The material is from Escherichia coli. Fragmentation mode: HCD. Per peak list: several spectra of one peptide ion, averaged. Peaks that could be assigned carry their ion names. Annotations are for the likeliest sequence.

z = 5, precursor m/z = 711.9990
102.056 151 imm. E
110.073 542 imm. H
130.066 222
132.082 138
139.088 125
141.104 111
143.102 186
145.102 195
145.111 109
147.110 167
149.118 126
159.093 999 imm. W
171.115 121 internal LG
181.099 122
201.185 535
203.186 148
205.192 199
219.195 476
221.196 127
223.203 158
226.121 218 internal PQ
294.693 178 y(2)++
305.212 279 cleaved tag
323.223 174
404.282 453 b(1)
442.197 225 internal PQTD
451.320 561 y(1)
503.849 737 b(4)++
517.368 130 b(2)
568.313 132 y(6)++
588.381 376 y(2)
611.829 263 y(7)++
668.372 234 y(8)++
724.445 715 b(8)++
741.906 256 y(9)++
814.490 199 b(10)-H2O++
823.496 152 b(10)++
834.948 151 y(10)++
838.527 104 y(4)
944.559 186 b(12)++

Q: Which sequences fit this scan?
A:
1. (+304.21)-VLGK(+304.21)PQTDPTLEWFLSHC(+57.02)HIHK(+304.21) (secure)

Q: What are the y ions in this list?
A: y1, y2, y4, y6, y7, y8, y9 and y10.